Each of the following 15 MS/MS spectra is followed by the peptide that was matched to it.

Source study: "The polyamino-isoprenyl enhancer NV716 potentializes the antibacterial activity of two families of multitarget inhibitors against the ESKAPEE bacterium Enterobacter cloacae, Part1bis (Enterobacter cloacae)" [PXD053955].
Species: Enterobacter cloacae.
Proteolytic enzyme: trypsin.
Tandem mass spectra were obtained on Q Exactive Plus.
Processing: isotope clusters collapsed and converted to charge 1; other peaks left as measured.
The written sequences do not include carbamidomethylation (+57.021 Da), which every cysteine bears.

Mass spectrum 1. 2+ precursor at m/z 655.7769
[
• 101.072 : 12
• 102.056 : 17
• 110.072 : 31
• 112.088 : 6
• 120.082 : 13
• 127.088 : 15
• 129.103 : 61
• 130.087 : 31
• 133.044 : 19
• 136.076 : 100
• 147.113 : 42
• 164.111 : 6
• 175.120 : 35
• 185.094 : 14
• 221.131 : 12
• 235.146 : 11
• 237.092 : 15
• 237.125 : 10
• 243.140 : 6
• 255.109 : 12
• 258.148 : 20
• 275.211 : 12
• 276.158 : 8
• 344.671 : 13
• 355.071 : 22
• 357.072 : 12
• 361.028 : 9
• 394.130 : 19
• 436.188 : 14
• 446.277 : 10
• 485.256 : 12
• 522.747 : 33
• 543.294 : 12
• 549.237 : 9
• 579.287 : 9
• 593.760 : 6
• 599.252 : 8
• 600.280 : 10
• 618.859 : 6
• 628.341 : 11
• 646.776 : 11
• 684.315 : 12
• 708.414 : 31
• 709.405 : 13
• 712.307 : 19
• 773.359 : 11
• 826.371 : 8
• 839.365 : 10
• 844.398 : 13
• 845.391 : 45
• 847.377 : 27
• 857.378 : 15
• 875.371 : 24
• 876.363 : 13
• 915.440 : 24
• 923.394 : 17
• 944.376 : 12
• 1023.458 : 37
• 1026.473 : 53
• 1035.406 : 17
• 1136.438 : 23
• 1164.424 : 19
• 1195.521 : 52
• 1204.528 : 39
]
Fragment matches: y1 +K 147.113, y2 +E 276.158, y3 +C 436.188, y4 +Y 599.252, y6 +NY 876.363, y8 +RY 1195.521, b4 549.237, b5 +Y 712.307, b6 +Y 875.371, b7 +C 1035.406, y1-18 129.103, y1-17 130.087, y2-18 258.148, b2-17 255.109, a5 684.315, a6 847.377, parent-18(2+) 646.776, Imm-E 102.056, Imm-R-17 112.088, Imm-C(cam) 133.044, Imm-Y 136.076
Top candidate: DRYNYYCEK
Match confidence: 0.99

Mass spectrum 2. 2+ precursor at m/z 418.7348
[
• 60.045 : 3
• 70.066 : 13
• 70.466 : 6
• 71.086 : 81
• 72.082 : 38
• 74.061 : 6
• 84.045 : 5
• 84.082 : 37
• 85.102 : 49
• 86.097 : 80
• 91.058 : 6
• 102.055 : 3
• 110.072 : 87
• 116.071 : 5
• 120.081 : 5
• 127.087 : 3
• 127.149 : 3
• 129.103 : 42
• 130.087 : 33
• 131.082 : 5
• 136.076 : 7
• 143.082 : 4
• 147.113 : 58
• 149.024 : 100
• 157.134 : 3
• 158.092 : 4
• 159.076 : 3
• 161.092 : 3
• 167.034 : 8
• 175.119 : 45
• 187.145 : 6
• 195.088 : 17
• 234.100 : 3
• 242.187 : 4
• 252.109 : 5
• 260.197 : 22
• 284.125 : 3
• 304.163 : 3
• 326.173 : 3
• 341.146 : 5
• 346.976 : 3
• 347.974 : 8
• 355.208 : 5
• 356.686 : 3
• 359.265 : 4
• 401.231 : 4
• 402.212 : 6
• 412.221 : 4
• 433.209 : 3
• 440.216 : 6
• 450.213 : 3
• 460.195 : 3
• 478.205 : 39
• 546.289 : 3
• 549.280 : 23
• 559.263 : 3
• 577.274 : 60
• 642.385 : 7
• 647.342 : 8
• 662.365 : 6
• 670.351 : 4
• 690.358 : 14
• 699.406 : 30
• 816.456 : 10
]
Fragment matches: y1 +K 147.113, y2 +L 260.197, y3 +V 359.265, y6 +GPE 642.385, y7 +G 699.406, b2 +HG 195.088, b3 +G 252.109, b5 +PE 478.205, b6 +V 577.274, b7 +L 690.358, y1-18 129.103, y1-17 130.087, y2-18 242.187, b3-18 234.100, b5-18 460.195, b6-18 559.263, a5 450.213, a6 549.280, a7 662.365, int GPE 284.125, int PEV 326.173, int GGPE 341.146, Imm-P 70.066, Imm-V 72.082, Imm-E-18 84.045, Imm-K-17 84.082, Imm-L/I 86.097, Imm-E 102.055, Imm-H 110.072
Top candidate: HGGPEVLK
Match confidence: 0.99

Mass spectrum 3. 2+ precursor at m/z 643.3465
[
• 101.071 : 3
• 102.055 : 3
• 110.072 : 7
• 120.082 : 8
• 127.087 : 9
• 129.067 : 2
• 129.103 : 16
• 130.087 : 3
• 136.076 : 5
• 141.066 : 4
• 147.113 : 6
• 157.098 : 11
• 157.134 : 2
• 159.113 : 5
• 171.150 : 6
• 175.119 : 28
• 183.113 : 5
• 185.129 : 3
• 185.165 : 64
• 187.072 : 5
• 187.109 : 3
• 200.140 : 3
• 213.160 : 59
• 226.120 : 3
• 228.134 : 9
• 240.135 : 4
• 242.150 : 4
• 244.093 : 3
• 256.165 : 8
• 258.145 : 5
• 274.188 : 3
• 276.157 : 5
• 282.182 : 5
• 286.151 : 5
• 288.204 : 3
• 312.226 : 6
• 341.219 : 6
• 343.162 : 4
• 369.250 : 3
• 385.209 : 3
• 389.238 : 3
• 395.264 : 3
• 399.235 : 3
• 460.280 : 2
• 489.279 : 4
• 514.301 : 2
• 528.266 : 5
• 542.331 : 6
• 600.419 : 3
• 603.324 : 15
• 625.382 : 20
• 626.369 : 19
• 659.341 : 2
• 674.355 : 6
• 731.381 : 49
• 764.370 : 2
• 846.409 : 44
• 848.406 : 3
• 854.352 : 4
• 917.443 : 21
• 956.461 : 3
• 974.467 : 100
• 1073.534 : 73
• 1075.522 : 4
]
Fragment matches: y1 +R 175.119, y2 +V 274.188, y4 +SQ 489.279, y5 +N 603.324, y6 +A 674.355, y7 +G 731.381, y8 +D 846.409, y9 +A 917.443, y10 +G 974.467, y11 +V 1073.534, b2 +LV 213.160, b3 +V 312.226, b4 +G 369.250, y10-18 956.461, y11-18(2+) 528.266, a2 185.165, int GA 129.067, int VG-28 129.103, int VG 157.098, int AD 187.072, int QV-28 200.140, int QV 228.134, int GAD 244.093, int VVG 256.165, int VGAD 343.162, Imm-Q 101.071
Top candidate: LVVGADGANSQVR
Match confidence: 0.99

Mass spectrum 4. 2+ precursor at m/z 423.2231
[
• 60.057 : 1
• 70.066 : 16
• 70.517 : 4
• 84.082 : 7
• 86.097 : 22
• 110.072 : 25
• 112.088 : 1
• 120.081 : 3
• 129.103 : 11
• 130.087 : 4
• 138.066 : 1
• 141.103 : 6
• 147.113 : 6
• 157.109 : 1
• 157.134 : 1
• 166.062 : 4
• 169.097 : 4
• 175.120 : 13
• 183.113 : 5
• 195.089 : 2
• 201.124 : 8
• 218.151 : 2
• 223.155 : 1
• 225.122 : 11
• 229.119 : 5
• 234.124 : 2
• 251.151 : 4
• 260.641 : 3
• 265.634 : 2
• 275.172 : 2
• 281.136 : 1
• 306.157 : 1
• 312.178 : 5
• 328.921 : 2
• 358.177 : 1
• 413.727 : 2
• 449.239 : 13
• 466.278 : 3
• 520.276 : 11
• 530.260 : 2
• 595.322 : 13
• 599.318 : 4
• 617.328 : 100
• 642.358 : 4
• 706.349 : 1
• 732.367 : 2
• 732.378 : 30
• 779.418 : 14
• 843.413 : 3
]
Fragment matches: y1 +R 175.120, y2 +H 312.178, y3 +H 449.239, y4 +A 520.276, y4(2+) 260.641, y5 +P 617.328, b2 +LD 229.119, y1-18 157.109, a2 201.124, int PA-28 141.103, int PA 169.097, int PAH 306.157, Imm-P 70.066, Imm-L/I 86.097, Imm-H 110.072, Imm-R-17 112.088
Top candidate: LDPAHHR
Match confidence: 0.99

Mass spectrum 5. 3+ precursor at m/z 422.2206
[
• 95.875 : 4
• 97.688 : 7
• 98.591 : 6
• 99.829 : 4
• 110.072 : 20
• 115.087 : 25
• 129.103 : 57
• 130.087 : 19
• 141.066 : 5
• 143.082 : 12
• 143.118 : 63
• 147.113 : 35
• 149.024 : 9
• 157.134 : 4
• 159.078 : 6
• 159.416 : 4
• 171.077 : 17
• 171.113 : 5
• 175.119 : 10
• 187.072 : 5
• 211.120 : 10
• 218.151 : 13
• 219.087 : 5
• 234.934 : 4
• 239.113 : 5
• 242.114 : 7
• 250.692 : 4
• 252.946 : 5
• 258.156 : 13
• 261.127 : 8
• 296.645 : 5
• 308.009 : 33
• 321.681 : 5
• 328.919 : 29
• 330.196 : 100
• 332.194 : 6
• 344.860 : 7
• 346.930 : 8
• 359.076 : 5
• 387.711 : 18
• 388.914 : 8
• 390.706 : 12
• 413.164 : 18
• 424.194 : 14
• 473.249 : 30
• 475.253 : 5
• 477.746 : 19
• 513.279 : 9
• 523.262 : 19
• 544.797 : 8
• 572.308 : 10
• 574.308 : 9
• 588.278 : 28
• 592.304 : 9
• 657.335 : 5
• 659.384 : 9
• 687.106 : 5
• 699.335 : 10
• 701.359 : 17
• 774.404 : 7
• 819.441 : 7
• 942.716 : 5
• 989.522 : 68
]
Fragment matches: y1 +K 147.113, y5 659.384, y5(2+) 330.196, y6 +D 774.404, y6(2+) 387.711, y1-18 129.103, y1-17 130.087, y5-17(2+) 321.681, b6-18 701.359, int INRE 513.279
Top candidate: YIDVDINREK
Match confidence: 0.90

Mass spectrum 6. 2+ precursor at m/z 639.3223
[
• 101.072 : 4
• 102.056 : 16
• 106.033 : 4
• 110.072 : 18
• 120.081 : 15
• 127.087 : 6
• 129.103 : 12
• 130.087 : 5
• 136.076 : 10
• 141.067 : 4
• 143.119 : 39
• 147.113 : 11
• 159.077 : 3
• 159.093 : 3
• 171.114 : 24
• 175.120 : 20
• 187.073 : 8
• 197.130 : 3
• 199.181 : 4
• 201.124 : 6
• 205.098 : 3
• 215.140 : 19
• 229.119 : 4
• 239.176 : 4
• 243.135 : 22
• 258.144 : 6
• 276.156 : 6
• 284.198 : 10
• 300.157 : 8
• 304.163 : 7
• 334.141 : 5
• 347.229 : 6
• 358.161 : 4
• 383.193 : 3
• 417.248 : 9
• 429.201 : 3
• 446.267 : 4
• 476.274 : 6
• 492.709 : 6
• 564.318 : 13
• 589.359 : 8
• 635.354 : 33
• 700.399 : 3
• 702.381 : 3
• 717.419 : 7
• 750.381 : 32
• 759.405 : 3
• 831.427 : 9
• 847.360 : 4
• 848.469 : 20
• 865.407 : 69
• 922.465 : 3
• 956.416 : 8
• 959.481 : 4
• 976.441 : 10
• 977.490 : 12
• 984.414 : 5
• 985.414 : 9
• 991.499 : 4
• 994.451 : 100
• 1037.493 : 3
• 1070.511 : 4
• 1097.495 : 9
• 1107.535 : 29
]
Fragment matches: y1 +R 175.120, y2 +E 304.163, y3 +I 417.248, y4 +F 564.318, y5 +A 635.354, y6 +D 750.381, y7 +D 865.407, y8 +E 994.451, y9 +I 1107.535, b2 +GL 171.114, b3 +I 284.198, y8-18 976.441, a2 143.119, int DA-28 159.077, int DA 187.073, int IE-28 215.140, int IE 243.135, int DAF 334.141, int IED 358.161, Imm-E 102.056, Imm-F 120.081
Top candidate: GLIEDDAFIER
Match confidence: 0.99

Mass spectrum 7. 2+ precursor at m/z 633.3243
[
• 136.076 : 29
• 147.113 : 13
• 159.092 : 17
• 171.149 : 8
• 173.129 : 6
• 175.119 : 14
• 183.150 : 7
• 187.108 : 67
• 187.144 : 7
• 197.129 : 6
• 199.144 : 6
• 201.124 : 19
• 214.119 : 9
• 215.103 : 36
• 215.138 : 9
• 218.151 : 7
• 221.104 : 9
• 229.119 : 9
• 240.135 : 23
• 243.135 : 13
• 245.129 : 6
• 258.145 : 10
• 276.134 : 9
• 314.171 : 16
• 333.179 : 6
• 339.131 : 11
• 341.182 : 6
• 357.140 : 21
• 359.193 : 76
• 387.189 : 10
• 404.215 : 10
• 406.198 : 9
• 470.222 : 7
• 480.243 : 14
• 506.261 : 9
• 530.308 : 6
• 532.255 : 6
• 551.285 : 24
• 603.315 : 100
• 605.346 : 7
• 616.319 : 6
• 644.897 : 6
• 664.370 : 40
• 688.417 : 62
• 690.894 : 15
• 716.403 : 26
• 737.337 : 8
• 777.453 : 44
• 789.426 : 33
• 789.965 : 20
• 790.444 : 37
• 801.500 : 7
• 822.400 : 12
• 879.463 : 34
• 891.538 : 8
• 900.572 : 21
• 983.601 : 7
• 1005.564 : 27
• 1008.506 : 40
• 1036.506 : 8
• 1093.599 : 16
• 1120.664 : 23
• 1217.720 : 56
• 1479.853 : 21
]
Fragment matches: y1 +K 147.113, y3 +PD 359.193, y4 +F 506.261, y5 +P 603.315, y6 +I 716.403, y7 +Y 879.463, y8 +E 1008.506, b3 +GSI 258.145, b4 +E 387.189, y3-18 341.182, b3-18 240.135, int IEY 406.198, Imm-Y 136.076
Top candidate: GSIEYIPFPDK
Match confidence: 0.99

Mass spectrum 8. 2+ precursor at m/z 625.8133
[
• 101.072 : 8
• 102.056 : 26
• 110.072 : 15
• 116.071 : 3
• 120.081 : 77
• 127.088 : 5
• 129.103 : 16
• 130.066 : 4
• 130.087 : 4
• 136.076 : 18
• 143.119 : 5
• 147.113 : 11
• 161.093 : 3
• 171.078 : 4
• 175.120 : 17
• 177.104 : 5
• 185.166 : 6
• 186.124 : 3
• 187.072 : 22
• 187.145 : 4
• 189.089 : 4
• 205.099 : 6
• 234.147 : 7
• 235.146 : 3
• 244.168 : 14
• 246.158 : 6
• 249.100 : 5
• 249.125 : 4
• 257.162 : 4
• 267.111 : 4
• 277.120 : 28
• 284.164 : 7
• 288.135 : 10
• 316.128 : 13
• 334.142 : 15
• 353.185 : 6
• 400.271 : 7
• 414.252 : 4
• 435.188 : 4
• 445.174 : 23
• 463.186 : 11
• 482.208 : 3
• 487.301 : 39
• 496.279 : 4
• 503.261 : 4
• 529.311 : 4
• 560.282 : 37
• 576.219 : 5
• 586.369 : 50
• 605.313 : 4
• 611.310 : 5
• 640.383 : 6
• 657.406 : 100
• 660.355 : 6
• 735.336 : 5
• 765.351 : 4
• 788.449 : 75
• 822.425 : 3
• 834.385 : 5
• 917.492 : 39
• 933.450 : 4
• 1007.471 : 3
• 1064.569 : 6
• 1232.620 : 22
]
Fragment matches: y1 +K 147.113, y2 +P 244.168, y3 +R 400.271, y4 +S 487.301, y5 +V 586.369, y6 +A 657.406, y7 +M 788.449, y8 +E 917.492, y9 +F 1064.569, b2 +EG 187.072, b3 +F 334.142, b4 +E 463.186, b9 1007.471, y1-18 129.103, y1-17 130.087, y6-17 640.383, b3-18 316.128, b4-18 445.174, b5-18 576.219, a1 102.056, a4 435.188, int GF-28 177.104, int GF 205.099, int FE-28 249.125, int FE 277.120, int AVSR 414.252, Imm-F 120.081
Top candidate: EGFEMAVSRPK
Match confidence: 0.99

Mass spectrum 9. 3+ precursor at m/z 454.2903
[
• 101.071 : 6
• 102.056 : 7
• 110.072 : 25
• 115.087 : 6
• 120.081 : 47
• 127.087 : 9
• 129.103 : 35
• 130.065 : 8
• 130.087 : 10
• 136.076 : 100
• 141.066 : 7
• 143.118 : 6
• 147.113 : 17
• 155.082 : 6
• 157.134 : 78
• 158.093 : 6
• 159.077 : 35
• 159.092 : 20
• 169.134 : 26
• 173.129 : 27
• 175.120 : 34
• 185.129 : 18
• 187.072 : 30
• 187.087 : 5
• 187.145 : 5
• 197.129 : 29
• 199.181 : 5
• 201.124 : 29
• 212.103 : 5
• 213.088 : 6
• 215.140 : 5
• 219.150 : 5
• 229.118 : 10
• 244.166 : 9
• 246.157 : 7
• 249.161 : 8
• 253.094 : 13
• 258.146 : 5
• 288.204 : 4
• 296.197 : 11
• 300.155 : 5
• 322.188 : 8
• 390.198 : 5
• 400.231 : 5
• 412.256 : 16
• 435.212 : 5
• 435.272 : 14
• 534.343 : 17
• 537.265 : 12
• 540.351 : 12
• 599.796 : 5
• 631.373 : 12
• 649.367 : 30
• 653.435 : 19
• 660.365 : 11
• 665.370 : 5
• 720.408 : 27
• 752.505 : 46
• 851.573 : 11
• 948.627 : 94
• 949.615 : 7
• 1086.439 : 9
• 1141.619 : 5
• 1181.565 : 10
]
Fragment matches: y1 +K 147.113, y2 +P 244.166, y4 +PA 412.256, y5 +K 540.351, y6 +I 653.435, y7 +V 752.505, y8 +V 851.573, y9 +P 948.627, b2 +AI 185.129, b3 +D 300.155, b9 949.615, y1-18 129.103, y1-17 130.087, a2 157.134, int PVV 296.197
Top candidate: AIDLPVVIKPAPK
Match confidence: 0.99

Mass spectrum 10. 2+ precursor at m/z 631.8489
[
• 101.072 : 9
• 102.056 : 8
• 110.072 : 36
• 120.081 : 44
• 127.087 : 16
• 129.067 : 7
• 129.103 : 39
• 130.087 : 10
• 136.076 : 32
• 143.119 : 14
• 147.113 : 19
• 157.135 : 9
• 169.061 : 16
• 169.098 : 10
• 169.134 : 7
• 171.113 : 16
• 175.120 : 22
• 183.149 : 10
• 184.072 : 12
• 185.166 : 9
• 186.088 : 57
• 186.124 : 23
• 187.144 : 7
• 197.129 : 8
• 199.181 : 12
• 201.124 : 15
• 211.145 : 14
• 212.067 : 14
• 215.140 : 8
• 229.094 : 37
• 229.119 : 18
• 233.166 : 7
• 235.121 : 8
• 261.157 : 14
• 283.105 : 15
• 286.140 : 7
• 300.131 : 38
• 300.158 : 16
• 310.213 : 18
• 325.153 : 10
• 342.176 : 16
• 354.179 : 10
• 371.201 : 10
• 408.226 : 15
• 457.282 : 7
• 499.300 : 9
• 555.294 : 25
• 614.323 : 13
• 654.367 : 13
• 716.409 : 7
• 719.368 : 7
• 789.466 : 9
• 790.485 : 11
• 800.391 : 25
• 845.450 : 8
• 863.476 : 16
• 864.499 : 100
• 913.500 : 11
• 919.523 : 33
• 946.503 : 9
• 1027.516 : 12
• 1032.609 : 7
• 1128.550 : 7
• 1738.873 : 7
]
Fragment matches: y1 +K 147.113, y2 +N 261.157, y3 +F 408.226, y4 +F 555.294, y5 +V 654.367, y7 +PI 864.499, b2 +GQ 186.088, b3 +N 300.131, y1-18 129.103, y1-17 130.087, b2-17 169.061, b3-17 283.105, int VPI 310.213, int QNV 342.176, int PIVF 457.282, Imm-Q 101.072, Imm-F 120.081
Top candidate: GQNVPIVFFNK
Match confidence: 0.99

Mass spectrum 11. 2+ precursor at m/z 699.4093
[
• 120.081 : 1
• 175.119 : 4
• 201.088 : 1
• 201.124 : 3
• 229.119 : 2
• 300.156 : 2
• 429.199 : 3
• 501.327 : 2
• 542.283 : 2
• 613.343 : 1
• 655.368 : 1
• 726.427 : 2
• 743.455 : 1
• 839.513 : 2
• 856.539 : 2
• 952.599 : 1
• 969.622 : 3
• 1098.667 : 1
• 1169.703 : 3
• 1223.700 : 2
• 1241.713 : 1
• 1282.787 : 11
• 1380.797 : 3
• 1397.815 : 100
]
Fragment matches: y1 +R 175.119, y4 +GLR 501.327, y6 +LE 743.455, y7 +L 856.539, y8 +I 969.622, y9 +E 1098.667, y10 +A 1169.703, y11 +I 1282.787, b2 +DI 229.119, b3 +A 300.156, b4 +E 429.199, b5 +I 542.283, b6 +L 655.368, b11 1223.700, y5-17 613.343, y6-17 726.427, y7-17 839.513, y8-17 952.599, a2 201.124, parent 1397.815
Top candidate: DIAEILLEGLRR
Match confidence: 0.99

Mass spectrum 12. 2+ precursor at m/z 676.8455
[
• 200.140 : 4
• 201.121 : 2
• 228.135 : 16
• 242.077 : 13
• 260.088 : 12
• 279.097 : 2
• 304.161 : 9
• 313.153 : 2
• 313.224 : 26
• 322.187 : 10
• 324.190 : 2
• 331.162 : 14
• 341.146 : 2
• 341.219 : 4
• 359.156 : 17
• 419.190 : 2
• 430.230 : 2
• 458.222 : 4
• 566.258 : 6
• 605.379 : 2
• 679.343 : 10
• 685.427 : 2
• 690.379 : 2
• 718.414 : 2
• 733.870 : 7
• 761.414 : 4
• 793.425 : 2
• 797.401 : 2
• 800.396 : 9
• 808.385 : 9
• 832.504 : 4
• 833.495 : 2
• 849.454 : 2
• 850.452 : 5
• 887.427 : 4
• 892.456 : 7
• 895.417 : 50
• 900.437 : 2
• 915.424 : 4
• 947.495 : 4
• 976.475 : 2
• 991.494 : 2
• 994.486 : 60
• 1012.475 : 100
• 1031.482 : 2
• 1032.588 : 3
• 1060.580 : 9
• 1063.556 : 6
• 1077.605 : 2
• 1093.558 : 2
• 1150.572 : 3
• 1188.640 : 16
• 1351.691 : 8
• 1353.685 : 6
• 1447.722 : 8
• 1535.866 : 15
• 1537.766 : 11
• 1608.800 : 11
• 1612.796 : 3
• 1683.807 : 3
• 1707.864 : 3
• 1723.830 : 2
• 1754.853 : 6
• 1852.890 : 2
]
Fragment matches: y2 +FR 322.187, y6 800.396, y7 +D 915.424, y8 +P 1012.475, b3 +LGG 228.135, b4 +I 341.219, a3 200.140, a4 313.224
Top candidate: LGGIPDSYIDFR
Match confidence: 0.90

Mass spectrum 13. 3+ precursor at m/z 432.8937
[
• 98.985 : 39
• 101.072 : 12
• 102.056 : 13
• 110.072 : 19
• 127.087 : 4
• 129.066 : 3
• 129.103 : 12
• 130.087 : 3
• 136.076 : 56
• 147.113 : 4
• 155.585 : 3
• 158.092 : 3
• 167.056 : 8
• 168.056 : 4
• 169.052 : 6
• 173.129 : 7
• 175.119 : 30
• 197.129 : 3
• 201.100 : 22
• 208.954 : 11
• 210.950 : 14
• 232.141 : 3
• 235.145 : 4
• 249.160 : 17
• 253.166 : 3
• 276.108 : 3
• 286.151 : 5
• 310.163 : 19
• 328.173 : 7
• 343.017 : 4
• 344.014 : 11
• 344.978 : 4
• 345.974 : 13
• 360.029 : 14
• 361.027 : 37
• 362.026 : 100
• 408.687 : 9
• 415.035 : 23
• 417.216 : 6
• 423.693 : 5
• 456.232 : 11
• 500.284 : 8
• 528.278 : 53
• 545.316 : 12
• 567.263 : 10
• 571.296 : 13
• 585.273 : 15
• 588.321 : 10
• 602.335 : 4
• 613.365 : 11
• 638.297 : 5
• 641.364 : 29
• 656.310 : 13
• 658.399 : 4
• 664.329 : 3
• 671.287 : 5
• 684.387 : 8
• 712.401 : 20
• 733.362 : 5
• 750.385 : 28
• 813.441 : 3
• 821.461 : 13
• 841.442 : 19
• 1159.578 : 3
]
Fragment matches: y1 +R 175.119, y2 +G 232.141, y4 +SH 456.232, y5 +E 585.273, b6 712.401, b7 +E 841.442, y1-17 158.092, y5-18 567.263, Imm-Q 101.072, Imm-E 102.056, Imm-H 110.072
Top candidate: DVKQQLESHGR
Match confidence: 0.90

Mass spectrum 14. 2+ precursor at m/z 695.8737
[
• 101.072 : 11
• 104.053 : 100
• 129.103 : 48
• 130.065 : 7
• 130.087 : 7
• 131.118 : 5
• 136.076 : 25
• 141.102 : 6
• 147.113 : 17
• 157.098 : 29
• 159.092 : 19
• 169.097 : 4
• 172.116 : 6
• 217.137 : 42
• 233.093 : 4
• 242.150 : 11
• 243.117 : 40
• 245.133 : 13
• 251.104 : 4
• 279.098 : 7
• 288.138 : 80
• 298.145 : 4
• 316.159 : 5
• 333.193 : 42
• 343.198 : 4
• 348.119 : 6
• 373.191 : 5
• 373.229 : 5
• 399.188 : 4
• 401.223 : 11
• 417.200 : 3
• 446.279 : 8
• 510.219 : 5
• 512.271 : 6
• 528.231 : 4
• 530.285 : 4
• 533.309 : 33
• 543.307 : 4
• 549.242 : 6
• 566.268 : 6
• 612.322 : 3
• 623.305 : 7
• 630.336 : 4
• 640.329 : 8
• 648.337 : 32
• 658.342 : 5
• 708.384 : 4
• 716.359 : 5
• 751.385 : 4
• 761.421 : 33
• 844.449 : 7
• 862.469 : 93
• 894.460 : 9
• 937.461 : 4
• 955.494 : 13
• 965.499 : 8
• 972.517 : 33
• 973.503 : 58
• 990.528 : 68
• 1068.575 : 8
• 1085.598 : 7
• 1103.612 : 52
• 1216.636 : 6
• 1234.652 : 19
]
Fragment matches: y1 +K 147.113, y2 +W 333.193, y3 +L 446.279, y4 +S 533.309, y5 +D 648.337, y6 +L 761.421, y7 +T 862.469, y8 +Q 990.528, y9 +L 1103.612, y10 +M 1234.652, b2 +GV 157.098, b3 +M 288.138, b4 +L 401.223, y1-17 130.087, y8-18 972.517, y8-17 973.503, y9-18 1085.598, y9-18(2+) 543.307, y10-18 1216.636, b6-18 612.322, a2 129.103, a4 373.229, int ML-28 217.137, int LQ 242.150, int ML 245.133, int LQT 343.198, int MLQ 373.191, int TLDS 417.200, Imm-Q 101.072, Imm-M 104.053, Imm-W 159.092
Top candidate: GVMLQTLDSLWK
Match confidence: 0.99

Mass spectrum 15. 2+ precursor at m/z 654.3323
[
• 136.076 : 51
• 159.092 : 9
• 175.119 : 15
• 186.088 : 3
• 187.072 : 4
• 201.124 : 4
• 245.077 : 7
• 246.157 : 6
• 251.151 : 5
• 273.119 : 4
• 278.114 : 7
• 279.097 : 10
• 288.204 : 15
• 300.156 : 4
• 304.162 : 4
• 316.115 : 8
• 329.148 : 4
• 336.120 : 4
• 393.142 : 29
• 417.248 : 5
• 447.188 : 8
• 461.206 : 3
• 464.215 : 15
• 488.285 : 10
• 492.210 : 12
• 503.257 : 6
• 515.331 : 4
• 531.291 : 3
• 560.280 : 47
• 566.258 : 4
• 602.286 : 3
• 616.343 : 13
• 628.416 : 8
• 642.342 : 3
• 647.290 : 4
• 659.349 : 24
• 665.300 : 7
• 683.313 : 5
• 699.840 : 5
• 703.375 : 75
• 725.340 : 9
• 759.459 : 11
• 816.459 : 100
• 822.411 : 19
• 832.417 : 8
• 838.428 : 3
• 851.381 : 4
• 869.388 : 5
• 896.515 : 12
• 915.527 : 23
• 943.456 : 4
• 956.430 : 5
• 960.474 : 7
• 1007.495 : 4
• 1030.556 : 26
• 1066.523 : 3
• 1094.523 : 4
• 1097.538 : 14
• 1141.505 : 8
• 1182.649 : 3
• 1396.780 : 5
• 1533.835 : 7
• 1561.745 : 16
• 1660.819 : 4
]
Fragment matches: y1 +R 175.119, y2 +E 304.162, y3 +L 417.248, y4 +A 488.285, y5 +Q 616.343, y6 +S 703.375, y7 +L 816.459, y8 +V 915.527, y9 +D 1030.556, b3 +GGY 278.114, b4 +D 393.142, b5 +V 492.210, a5 464.215, int LS 201.124, int YD 279.097, int GYD 336.120, Imm-Y 136.076
Top candidate: GGYDVLSQALER
Match confidence: 0.99